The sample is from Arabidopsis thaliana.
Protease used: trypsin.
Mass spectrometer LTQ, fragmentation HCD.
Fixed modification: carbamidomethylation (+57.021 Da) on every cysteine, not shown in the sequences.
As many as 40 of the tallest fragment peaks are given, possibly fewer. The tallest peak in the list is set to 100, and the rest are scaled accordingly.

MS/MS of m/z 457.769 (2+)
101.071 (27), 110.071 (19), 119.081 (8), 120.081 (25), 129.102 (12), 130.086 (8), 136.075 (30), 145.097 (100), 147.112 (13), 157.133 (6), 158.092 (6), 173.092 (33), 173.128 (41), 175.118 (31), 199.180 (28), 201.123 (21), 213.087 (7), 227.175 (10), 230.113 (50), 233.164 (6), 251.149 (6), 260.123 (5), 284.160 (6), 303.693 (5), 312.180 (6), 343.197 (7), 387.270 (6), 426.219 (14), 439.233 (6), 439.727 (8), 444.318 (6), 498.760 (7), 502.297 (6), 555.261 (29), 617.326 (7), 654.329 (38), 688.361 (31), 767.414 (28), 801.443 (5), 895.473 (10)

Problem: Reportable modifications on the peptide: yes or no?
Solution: No reportable modification.

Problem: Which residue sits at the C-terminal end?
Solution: Arginine, R.

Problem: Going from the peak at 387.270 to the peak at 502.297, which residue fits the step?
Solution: The difference is 115.027, which corresponds to aspartate (D), residue mass 115.027.

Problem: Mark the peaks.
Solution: 175.118 -> y1; 387.270 -> y3; 502.297 -> y4; 617.326 -> y5; 688.361 -> y6; 801.443 -> y7; 227.175 -> b2; 158.092 -> y1-17; 199.180 -> a2

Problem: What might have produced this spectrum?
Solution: LLADDVLR, near certain, 99%

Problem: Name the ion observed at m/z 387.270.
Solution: m/z: 387.270 | Ion: y3 | Description: the last 3 residues (VLR), charge 1+

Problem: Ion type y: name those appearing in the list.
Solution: y1, y3, y4, y5, y6 and y7.

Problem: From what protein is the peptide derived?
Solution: Cell division protein FtsZ homolog 1, chloroplastic (FTSZ1, Q42545), residues 246 to 253.

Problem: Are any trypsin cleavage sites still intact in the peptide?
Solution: Count: 0.